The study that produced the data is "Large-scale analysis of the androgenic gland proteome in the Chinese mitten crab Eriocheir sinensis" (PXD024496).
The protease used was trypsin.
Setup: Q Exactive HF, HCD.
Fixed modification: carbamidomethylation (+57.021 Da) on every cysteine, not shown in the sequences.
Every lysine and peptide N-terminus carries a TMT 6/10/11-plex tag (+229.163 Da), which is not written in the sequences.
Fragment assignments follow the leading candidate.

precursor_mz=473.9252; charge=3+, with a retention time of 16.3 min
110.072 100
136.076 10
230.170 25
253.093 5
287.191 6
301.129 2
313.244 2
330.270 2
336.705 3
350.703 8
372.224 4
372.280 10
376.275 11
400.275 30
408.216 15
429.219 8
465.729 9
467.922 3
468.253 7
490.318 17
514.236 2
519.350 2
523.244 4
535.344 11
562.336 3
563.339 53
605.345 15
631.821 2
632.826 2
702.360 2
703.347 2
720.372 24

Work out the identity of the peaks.
376.275 y1 | 490.318 y2 | 605.345 y3 | 720.372 y4 | 429.219 y5(2+) | 287.191 b1 | 400.275 b2 | 563.339 b3 | 350.703 b4(2+) | 408.216 b5(2+) | 465.729 b6(2+) | 702.360 y4-18 | 703.347 y4-17 | 514.236 b7-17(2+) | 372.280 a2 | 535.344 a3 | 467.922 parent-18(3+) | 468.253 parent-17(3+) | 253.093 int HN(+0.98) | 301.129 int YH | 110.072 immonium H | 136.076 immonium Y | 230.170 cleaved tag

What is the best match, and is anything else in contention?
GIYHN(+0.98)DNK
P(correct): 99%